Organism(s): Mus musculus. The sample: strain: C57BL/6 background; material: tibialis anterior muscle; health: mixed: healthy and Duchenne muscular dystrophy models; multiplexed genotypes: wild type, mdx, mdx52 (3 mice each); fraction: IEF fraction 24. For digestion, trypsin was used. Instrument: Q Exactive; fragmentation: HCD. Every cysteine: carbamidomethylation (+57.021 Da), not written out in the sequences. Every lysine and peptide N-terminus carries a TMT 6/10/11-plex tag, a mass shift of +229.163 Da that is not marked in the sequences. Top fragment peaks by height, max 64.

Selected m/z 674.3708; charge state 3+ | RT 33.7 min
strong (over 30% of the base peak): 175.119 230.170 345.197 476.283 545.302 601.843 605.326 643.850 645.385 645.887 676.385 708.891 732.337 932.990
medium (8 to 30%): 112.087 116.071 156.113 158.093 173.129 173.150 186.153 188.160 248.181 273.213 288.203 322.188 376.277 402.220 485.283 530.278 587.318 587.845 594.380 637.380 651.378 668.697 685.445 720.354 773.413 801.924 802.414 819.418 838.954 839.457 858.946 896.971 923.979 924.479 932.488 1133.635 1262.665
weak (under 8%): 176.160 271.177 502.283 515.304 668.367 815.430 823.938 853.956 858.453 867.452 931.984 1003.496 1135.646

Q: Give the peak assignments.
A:
mz,ion
175.12,y1 +R
288.20,y2 +I
476.28,y4 +TS
605.33,y5 +E
720.35,y6 +D
819.42,y7 +V
645.39,y9++ +KL
838.95,y13++
345.20,b1 +D
402.22,b2 +G
530.28,b3 +Q
732.34,b5 +SD
545.30,b6++ +K
601.84,b7++ +L
651.38,b8++ +V
708.89,b9++ +D
773.41,b10++ +E
823.94,b11++ +T
867.45,b12++ +S
158.09,y1-NH3
271.18,y2-NH3
587.32,y5-H2O
801.92,y12-NH3++
815.43,b11-NH3++
858.45,b12-H2O++
858.95,b12-NH3++
502.28,a3
668.37,prec-H2O+++
668.70,prec-NH3+++
685.45,int(DKLV)
112.09,imm(R-NH3)
230.17,tag ion
645.89,y9++ isotope
839.46,y13++ isotope

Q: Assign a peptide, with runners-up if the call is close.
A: DGQSDKLVDETSIR
Est. probability: 99%
Also possible: none close